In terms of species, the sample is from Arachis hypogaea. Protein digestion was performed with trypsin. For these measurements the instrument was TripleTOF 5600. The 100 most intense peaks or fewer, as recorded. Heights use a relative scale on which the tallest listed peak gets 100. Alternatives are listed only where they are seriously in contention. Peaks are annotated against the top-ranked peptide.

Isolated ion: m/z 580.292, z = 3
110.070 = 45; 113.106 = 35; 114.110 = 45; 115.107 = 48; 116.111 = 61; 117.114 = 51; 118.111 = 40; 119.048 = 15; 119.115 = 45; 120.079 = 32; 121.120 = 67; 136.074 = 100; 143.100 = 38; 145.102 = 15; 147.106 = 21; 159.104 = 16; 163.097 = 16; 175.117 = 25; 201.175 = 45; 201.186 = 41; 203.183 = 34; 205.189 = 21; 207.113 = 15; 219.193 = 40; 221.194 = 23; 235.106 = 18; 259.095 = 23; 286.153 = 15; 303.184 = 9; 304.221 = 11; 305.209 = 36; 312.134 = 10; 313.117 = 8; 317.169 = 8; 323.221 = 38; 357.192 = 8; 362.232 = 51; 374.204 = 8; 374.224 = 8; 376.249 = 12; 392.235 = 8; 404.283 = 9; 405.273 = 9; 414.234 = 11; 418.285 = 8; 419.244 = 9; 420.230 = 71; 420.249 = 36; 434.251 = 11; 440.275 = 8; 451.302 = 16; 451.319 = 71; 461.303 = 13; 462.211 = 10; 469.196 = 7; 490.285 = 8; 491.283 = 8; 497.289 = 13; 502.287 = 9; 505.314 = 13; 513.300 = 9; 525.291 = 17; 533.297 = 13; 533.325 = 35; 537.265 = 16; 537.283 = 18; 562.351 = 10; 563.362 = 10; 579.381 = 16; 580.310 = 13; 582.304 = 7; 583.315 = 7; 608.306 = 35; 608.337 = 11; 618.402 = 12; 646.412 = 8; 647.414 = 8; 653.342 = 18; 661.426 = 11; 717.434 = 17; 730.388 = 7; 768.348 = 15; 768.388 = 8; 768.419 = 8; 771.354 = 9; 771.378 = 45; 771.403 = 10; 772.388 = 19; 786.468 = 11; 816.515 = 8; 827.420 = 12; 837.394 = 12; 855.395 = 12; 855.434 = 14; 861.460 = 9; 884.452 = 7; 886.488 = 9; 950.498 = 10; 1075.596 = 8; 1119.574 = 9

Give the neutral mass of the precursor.
1737.854 Da, obtained as 3 × (m/z − 1.00728).

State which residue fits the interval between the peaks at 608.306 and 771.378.
The separation is 163.072, consistent with tyrosine (Y) at residue mass 163.063.

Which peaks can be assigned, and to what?
* 175.12 = y1
* 303.18 = y2
* 537.28 = y4
* 608.31 = y5
* 771.38 = y6
* 884.45 = y7
* 362.23 = b1
* 525.29 = b2
* 653.34 = b3
* 768.39 = b4
* 286.15 = y2-NH3
* 357.19 = y3-NH3
* 837.39 = b5-H2O
* 950.50 = b6-H2O
* 136.07 = Y immonium
* 113.11 = reporter ion
* 114.11 = reporter ion
* 115.11 = reporter ion
* 116.11 = reporter ion
* 117.11 = reporter ion
* 118.11 = reporter ion
* 119.12 = reporter ion
* 121.12 = reporter ion

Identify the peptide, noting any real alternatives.
[iTRAQ8plex]-GYQDSLYAYAQR
Chance of being right: 0.99
Next best: none

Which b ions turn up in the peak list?
b1, b2, b3 and b4.